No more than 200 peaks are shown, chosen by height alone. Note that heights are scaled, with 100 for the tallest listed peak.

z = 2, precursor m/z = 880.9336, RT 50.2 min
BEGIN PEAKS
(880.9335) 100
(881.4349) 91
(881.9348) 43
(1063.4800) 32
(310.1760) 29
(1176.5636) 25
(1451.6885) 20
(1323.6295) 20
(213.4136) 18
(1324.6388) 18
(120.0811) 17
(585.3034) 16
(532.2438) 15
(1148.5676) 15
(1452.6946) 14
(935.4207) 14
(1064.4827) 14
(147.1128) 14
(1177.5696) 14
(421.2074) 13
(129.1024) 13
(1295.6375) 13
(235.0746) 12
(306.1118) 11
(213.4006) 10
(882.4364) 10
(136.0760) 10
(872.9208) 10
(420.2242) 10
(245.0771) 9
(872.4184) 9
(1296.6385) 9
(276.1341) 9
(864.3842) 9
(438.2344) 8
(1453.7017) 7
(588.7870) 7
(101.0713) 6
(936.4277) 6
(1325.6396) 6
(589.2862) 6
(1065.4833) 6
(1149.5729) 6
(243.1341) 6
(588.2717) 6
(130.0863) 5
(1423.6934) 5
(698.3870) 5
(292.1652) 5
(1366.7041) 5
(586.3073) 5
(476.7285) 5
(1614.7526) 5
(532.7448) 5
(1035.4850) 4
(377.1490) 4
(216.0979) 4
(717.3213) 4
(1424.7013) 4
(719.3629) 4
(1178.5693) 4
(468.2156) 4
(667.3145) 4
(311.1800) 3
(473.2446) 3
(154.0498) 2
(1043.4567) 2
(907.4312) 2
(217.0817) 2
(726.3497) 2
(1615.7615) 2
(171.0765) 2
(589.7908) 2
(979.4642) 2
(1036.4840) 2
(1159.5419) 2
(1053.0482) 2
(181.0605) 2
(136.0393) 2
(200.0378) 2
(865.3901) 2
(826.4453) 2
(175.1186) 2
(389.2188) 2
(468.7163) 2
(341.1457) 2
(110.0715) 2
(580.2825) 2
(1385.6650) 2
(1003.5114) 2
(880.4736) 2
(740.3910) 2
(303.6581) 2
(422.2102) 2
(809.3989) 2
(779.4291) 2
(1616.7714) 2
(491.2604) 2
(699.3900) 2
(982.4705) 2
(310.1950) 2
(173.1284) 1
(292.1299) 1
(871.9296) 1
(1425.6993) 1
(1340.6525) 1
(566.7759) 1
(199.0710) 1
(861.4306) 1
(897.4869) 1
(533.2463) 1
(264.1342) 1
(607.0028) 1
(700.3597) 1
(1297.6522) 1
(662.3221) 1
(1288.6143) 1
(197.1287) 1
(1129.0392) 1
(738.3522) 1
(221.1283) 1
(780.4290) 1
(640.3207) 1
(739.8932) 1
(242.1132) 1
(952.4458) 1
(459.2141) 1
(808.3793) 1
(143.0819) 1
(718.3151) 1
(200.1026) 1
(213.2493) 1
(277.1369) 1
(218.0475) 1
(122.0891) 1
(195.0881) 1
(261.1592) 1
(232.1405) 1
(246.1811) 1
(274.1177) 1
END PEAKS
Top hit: SQTRDEFAQLFQYK
Certainty: secure, 99%
Elemental formula: C79H117N21O25
Precursor mass error: -0.2 ppm
Bond coverage: 11 of 13
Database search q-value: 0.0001
Measured neutral mass: 1759.853 Da
Matched peaks: 101.0713 immonium Q, 120.0811 immonium F, 129.1024 y1-H2O, 130.0863 y1-NH3, 136.0760 immonium Y, 147.1128 y1, 199.0710 b2-NH3, 200.1026 internal AQ, 216.0979 b2, 217.0817 internal DE-CO, 245.0771 internal DE, 261.1592 internal LF, 264.1342 internal QY-CO, 276.1341 internal FQ, 277.1369 internal FQ M+1, 292.1299 internal QY, 292.1652 y2-H2O, 310.1760 y2, 311.1800 y2 M+1, 389.2188 internal QLF, 420.2242 y3-H2O, 421.2074 y3-NH3, 422.2102 y3-NH3 M+1, 438.2344 y3, 459.2141 b8-H2O^2+, 468.2156 b8^2+, 468.7163 b8^2+ M+1, 473.2446 b4, 532.2438 b9^2+, 532.7448 b9^2+ M+1, 533.2463 b9^2+ M+2, 585.3034 y4, 586.3073 y4 M+1, 588.2717 b5, 588.7870 b10^2+, 589.2862 b10^2+ M+1, 589.7908 b10^2+ M+2, 662.3221 b11^2+, 698.3870 y5, 699.3900 y5 M+1, 717.3213 b6, 726.3497 b12^2+, 826.4453 y6, 864.3842 b7, 865.3901 b7 M+1, 871.9296 precursor-H2O^2+, 872.4184 precursor-NH3^2+, 872.9208 precursor-NH3^2+ M+1, 880.9335 precursor^2+, 881.4349 precursor^2+ M+1, 881.9348 precursor^2+ M+2, 882.4364 precursor^2+ M+3, 897.4869 y7, 907.4312 a8, 935.4207 b8, 936.4277 b8 M+1, 1035.4850 a9, 1036.4840 a9 M+1, 1063.4800 b9, 1064.4827 b9 M+1, 1065.4833 b9 M+2, 1148.5676 a10, 1149.5729 a10 M+1, 1159.5419 b10-NH3, 1176.5636 b10, 1177.5696 b10 M+1, 1178.5693 b10 M+2, 1288.6143 y10, 1295.6375 a11, 1296.6385 a11 M+1, 1297.6522 a11 M+2, 1323.6295 b11, 1324.6388 b11 M+1, 1325.6396 b11 M+2, 1423.6934 a12, 1424.7013 a12 M+1, 1425.6993 a12 M+2, 1451.6885 b12, 1452.6946 b12 M+1, 1453.7017 b12 M+2, 1614.7526 b13, 1615.7615 b13 M+1, 1616.7714 b13 M+2

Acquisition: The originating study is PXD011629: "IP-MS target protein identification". The sample: material: SDS-PAGE gel band of immunoprecipitate; treatment: immunoprecipitation with monoclonal antibody; extract: antibody pull-down, in-gel digest. Cleaved with trypsin. Frag. method: HCD.